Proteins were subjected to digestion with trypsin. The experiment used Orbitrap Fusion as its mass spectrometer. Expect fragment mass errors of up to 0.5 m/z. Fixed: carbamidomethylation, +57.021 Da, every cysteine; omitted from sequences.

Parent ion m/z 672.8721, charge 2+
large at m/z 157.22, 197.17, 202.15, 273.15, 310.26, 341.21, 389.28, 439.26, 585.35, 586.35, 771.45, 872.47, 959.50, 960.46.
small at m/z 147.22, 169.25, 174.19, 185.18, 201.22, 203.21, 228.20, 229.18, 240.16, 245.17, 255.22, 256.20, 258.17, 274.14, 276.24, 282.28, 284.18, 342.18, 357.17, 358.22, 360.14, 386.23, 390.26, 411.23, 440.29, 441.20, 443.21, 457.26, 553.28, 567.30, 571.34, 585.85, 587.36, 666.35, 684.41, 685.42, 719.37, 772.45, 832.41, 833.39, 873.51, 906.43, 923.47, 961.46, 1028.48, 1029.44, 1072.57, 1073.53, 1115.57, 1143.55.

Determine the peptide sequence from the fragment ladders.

Given a precursor m/z of 672.8721 and a charge of 2+, the neutral mass equals 1343.730 Da.

y ions in order from the C-terminus, measured from water plus a proton (19.018):
y1 147.22: +128.20 = K/Q
y2 276.24: +129.02 = E
y3 389.28: +113.04 = L/I
y5 585.35: +196.07 = maybe P + V; order not shown
y6 684.41: +99.06 = V
y7 771.45: +87.04 = S
y8 872.47: +101.02 = T
y9 959.50: +87.03 = S
y10 1072.57: +113.07 = L/I
y11 1143.55: +70.98 = A
Intact peptide (MH+) less the final y ion: 201.19 = maybe N + S; order not shown

From the N-terminus, the b series, with one proton (1.007) as its origin:
b2 202.15: +201.14 = maybe N + S; order not shown
b3 273.15: +71.00 = A
b4 386.23: +113.08 = L/I

Putting the steps together: (201.14 Da)ALSTSV(196.07 Da)LE(K/Q). This is not a full sequence. Mass does not tell L from I, so L stands for either.

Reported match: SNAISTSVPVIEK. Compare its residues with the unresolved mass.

201.14 Da is SN, whose residues add up to 201.075.
196.07 Da is PV, whose residues add up to 196.121.
Its calculated mass is 1343.730 Da, and the precursor gives 1343.730.

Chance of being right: 0.99
Annotated peaks: 585.35 (y5); 273.15 (b3); 202.15 (b2); 959.50 (y9); 960.46 (y9+i); 389.28 (y3); 872.47 (y8); 771.45 (y7); 258.17 (y2-18); 684.41 (y6); 1072.57 (y10); 276.24 (y2); 185.18 (b2-17); 873.51 (y8+i); 358.22 (a4); 567.30 (y5-18); 1073.53 (y10+i); 772.45 (y7+i); 256.20 (b3-17); 147.22 (y1); 386.23 (b4); 255.22 (b3-18); 245.17 (a3); 1143.55 (y11); 685.42 (y6+i); 390.26 (y3+i); 174.19 (a2); 666.35 (y6-18)